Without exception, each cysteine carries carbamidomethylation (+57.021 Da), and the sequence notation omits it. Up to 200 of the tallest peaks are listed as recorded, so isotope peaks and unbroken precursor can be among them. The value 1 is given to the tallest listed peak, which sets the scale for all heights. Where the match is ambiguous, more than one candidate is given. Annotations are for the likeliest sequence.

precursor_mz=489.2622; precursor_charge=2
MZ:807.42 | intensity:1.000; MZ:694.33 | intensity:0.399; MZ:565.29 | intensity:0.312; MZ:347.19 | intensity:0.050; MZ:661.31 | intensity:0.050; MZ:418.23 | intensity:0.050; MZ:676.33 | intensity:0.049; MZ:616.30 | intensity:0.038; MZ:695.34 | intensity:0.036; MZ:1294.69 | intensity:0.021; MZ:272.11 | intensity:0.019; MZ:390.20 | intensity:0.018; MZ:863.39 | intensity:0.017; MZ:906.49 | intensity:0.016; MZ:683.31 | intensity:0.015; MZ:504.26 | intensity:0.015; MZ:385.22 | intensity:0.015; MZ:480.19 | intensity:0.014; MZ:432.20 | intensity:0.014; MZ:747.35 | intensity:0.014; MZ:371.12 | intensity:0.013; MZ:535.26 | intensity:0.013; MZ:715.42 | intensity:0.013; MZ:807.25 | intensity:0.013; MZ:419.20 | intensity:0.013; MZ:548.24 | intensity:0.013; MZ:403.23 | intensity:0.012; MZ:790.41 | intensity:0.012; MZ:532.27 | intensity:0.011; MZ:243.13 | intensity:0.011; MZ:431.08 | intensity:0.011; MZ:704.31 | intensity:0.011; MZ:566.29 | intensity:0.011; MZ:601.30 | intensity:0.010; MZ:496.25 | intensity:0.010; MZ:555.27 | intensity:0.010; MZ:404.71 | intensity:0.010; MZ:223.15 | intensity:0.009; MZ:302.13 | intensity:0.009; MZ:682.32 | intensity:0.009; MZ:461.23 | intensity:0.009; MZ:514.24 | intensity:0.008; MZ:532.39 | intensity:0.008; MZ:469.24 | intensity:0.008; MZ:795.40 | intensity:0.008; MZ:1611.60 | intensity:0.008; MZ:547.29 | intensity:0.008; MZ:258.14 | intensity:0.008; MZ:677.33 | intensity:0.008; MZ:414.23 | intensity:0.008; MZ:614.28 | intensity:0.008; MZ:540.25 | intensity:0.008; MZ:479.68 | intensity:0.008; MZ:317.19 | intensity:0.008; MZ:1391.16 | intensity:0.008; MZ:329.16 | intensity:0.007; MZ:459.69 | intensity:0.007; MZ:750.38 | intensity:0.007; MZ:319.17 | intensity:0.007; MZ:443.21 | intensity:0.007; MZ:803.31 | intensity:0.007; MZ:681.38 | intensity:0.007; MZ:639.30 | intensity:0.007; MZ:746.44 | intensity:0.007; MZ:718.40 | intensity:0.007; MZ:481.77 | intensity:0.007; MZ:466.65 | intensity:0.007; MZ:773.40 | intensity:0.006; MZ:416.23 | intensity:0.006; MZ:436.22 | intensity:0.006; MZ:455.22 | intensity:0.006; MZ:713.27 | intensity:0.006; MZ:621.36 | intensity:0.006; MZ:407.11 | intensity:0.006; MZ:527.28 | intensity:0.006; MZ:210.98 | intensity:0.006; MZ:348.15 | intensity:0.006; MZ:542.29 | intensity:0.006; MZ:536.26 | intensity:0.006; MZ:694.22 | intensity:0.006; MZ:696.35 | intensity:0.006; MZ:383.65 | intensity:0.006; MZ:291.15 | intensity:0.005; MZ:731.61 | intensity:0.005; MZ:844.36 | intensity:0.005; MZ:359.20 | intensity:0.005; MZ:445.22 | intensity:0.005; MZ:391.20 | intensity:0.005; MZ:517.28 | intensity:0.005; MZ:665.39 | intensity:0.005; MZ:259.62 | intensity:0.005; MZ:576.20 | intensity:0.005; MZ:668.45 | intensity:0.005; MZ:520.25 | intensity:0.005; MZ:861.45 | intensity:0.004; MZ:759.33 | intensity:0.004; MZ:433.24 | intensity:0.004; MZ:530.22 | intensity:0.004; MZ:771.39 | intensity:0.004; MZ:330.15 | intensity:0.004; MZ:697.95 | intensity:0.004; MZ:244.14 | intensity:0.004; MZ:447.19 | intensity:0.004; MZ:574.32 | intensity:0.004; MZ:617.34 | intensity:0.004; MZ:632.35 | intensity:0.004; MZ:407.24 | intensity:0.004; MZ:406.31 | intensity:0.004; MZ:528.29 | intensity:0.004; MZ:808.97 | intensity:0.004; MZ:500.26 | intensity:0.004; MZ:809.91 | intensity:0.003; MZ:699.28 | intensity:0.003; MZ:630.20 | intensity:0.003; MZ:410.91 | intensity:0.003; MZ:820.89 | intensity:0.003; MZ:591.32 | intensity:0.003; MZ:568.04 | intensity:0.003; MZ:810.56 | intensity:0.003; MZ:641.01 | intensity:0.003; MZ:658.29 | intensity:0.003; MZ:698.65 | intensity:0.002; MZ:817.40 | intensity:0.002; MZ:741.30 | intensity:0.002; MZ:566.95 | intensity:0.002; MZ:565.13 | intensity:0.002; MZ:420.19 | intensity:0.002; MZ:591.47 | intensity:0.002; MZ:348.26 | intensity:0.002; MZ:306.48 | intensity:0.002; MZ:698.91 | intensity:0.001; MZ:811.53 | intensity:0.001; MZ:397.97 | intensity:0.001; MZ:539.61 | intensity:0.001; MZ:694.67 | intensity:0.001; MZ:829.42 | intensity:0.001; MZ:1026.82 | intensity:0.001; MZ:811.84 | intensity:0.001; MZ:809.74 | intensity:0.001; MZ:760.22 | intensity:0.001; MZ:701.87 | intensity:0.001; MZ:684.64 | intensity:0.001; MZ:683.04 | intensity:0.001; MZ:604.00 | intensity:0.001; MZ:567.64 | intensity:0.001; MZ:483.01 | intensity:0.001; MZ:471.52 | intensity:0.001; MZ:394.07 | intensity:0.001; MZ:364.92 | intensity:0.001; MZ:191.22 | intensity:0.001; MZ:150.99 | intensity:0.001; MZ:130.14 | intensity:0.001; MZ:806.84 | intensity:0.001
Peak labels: y(7) = 807.42; y(6) = 694.33; y(5) = 565.29; y(3) = 347.19; y(4) = 418.23; y(6)-H2O = 676.33; y(6) 13C = 695.34; y(8) = 906.49; y(5) 13C = 566.29; internal LEFA = 461.23; y(2)-H2O = 258.14; y(6)-H2O 13C = 677.33; internal EFA = 348.15; b(5)-H2O = 542.29; y(6) 13C2 = 696.35
Candidate peptides: {"AVLEFAAEK": 0.99}
Chemical formula: C45H72N10O14
Error: -13.4 ppm
Intensity explained: 68%
Bonds covered: 6 of 8
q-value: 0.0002
From protein: Glutamate pyruvate transaminase (PDIGIT_LOCUS4689, A0A9W4U9Q5)
Protein positions: 250-258
Species: Periconia digitata
Neutral mass: 976.510 Da

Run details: The sample under study is from Periconia digitata. Conditions of this sample: strain: Y3 (CNCM I-4278); material: mycelium. The peptides result from digestion with trypsin. The experiment used timsTOF Pro as its mass spectrometer.